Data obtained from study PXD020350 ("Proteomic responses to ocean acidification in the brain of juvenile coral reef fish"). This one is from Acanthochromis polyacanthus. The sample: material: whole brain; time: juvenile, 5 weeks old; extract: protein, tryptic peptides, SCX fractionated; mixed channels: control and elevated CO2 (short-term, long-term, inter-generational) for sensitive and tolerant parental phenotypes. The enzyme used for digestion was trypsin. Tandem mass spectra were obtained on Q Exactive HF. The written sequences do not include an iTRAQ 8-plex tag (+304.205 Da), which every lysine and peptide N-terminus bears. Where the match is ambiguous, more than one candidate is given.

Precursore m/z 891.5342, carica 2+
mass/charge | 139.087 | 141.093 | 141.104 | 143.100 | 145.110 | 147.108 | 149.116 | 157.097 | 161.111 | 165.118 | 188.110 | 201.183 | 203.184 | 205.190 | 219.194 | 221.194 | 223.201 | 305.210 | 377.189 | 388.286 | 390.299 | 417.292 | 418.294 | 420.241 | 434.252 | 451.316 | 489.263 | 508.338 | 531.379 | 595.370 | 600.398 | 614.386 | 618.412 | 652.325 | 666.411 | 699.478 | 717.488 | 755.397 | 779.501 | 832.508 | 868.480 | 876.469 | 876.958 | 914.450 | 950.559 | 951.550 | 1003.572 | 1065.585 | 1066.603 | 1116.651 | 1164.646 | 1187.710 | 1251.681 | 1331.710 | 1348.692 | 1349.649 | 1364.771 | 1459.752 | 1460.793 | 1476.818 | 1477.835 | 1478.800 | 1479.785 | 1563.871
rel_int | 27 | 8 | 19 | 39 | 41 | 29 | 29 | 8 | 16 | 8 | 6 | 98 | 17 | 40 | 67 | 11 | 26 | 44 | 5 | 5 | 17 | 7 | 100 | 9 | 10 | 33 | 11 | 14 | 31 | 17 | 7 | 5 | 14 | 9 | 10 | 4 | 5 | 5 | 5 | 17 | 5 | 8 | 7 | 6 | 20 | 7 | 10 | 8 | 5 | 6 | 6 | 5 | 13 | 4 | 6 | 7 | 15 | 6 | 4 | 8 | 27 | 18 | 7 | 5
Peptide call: IISVDGNLASGK
Confidence: near certain
Alternatives: nothing close
Mods: only the fixed ones | Mass error: +1.7 ppm | Explained intensity: 37% | Backbone bonds with an ion: 10 of 11 | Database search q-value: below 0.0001 | Protein match: NADH dehydrogenase [ubiquinone] 1 alpha subcomplex subunit 10, mitochondrial (A0A3Q1EU96) | Position in protein: 59-70 | Species: Acanthochromis polyacanthus
Annotated peaks:
- y1, 451.32
- y2, 508.34
- y3, 595.37
- y4, 666.41
- y5, 779.50
- y7, 950.56
- y8, 1065.59
- y9, 1164.65
- y10, 1251.68
- y11, 1364.77
- b1, 418.29
- b2, 531.38
- b3, 618.41
- b4, 717.49
- b5, 832.51
- b7, 1003.57
- b8, 1116.65
- b9, 1187.71
- b3-H2O, 600.40
- b4-H2O, 699.48
- a1, 390.30
- cleaved tag, 305.21